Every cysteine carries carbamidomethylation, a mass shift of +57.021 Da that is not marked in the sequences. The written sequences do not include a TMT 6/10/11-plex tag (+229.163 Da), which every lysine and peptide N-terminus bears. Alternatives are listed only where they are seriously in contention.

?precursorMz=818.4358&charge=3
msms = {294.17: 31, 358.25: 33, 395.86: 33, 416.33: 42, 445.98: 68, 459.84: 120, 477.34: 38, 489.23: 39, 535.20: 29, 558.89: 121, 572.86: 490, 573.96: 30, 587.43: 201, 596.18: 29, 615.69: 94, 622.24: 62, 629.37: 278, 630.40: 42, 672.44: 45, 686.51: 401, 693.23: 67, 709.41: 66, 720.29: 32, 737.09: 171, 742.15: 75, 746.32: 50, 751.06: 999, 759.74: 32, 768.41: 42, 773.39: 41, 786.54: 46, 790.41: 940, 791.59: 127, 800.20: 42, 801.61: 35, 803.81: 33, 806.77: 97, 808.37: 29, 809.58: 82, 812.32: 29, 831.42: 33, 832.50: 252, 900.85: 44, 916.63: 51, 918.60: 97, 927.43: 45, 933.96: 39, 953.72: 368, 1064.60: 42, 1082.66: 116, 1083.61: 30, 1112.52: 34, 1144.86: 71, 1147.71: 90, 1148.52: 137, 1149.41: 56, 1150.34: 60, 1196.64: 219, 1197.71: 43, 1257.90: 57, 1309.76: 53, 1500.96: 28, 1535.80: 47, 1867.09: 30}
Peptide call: KPFSPEINEYPASMTQR, 99%
PTMs: only the fixed ones
Monoisotopic mass: 2452.2826 Da
Precursor mass error: +1.2 ppm
Matched intensity: 76%
Protein: Nucleolar protein of 40 kDa (PAPYR_7831, A0ABQ8UBZ8)
Residues: 440-456
Organism: Paratrimastix pyriformis
Ion assignments: 395.86 = y7^2; 416.33 = b3^2; 459.84 = b4^2; 477.34 = y8^2; 535.20 = y4; 572.86 = b6^2; 587.43 = b1; 622.24 = y5; 629.37 = b7^2; 686.51 = b8^2; 693.23 = y6; 742.15 = b9-H2O^2; 751.06 = b9^2; 768.41 = y13^2; 773.39 = y7-NH3; 790.41 = y7; 791.59 = y7 M+1; 831.42 = b3; 832.50 = b10^2; 916.63 = b12^2; 918.60 = b4; 933.96 = y16^2; 953.72 = y8; 1064.60 = y9-H2O; 1082.66 = y9; 1083.61 = y9 M+1; 1144.86 = b6; 1196.64 = y10; 1197.71 = y10 M+1; 1257.90 = b7; 1309.76 = y11; 1500.96 = b9; 1535.80 = y13; 1867.09 = y16

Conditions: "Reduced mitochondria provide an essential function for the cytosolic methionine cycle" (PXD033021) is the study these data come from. Sample species: Paratrimastix pyriformis. Sample conditions: material: cells; tmt channels: differential centrifugation subcellular fractions (LOPIT). enzyme=trypsin. The mass spectrometer used was Orbitrap Fusion, with CID as the fragmentation method. The fragment scans are low resolution (about ±0.5 m/z).